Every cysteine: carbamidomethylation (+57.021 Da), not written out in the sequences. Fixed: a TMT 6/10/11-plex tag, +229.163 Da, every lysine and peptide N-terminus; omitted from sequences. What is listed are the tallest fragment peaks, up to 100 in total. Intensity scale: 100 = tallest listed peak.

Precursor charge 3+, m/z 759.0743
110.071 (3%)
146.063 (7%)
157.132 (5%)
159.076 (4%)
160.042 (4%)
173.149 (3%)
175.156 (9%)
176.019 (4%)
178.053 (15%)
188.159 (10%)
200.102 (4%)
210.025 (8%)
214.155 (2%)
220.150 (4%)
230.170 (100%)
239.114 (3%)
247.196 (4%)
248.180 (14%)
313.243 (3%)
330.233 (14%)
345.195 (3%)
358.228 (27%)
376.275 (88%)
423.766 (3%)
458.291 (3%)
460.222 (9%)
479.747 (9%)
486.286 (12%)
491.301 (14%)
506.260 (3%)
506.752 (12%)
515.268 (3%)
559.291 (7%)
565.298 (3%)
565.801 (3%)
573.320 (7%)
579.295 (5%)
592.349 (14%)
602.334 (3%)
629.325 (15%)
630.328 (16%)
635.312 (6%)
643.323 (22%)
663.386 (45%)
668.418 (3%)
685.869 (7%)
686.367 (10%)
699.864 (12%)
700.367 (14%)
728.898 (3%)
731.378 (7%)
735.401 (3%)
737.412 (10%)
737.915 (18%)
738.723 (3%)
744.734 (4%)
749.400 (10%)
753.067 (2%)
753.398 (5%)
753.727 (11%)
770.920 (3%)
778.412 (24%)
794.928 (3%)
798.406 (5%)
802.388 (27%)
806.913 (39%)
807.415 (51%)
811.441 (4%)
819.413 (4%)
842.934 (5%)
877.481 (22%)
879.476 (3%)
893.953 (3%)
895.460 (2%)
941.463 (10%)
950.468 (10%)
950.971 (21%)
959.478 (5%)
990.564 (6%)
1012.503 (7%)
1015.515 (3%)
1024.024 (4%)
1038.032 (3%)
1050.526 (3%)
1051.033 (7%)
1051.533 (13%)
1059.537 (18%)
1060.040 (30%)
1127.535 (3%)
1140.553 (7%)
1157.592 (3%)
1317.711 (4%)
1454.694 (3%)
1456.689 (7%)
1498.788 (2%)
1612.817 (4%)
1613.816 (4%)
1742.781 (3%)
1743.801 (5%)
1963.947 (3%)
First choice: QQSNDRAQQIVDATDK [high, 99%]
PTMs: only the fixed ones; Calculated mass: 2274.1970 Da; Precursor error: +1.8 ppm; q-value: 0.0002
Peak annotations: int AQ 200.102, cleaved tag 230.170, a1 330.233, b1 358.228, y1 376.275, a2 458.291, b6++ 479.747, b2 486.286, y2 491.301, b7-H2O++ 506.260, b7-NH3++ 506.752, b7++ 515.268, b3 573.320, b8++ 579.295, y3 592.349, b9++ 643.323, y4 663.386, b10++ 699.864, b10++ isotope 700.367, y11-NH3++ 728.898, y11++ 737.412, b11++ 749.400, p-H2O+++ 753.067, p-NH3+++ 753.398, p-NH3+++ isotope 753.727, y5 778.412, y12++ 794.928, b12-NH3++ 798.406, b5 802.388, b12++ 806.913, b12++ isotope 807.415, y13-H2O++ 842.934, y6 877.481, y14++ 895.460, b6-NH3 941.463, b15++ 950.468, y15-NH3++ 950.971, y7 990.564, b7-NH3 1012.503, b8-NH3 1140.553, b8 1157.592, y10 1317.711, b12 1612.817, b12 isotope 1613.816

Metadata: Proteins were digested with trypsin.